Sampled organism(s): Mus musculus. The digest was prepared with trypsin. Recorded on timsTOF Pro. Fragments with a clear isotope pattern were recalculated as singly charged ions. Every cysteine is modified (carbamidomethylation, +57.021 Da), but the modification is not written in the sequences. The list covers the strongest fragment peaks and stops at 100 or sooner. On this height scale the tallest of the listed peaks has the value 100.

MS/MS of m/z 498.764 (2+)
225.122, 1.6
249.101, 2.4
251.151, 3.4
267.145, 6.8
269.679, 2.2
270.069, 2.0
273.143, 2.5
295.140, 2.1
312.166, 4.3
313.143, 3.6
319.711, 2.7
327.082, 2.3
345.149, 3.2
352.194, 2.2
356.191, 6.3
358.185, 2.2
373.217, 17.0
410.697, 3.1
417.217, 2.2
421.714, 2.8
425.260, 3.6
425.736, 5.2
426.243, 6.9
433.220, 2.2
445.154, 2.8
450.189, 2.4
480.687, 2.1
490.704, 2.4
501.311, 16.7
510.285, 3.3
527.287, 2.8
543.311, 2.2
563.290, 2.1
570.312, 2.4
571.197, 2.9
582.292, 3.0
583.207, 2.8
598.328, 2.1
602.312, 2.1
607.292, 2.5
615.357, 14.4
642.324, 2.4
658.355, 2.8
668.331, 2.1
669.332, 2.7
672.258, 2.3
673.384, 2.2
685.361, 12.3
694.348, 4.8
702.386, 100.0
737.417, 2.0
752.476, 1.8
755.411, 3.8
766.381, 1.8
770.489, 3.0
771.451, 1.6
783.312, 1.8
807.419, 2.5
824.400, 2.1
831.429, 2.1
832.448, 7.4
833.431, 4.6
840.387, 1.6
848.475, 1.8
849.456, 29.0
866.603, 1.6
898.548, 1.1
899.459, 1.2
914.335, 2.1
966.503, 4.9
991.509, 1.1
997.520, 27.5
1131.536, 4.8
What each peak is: y3 +PTR = 373.217; y4 +K = 501.311; y5 +N = 615.357; y6 +S = 702.386; y7 +F = 849.456; b2 +FF = 295.140; y3-NH3 = 356.191; y5-NH3 = 598.328; y6-NH3 = 685.361; b5-NH3 = 607.292; a2 = 267.145
Plausible peptides:
  FFSNKPTR	confident
Chemical formula: C46H69N13O12
Theoretical neutral mass: 995.5189 Da
From protein: Collagen alpha-3(VI) chain (Col6a3, E9PWQ3)
Location: 2511-2518
Protein's organism: Mus musculus
Observed mass: 995.513 Da
Order taken from the database: P6-R8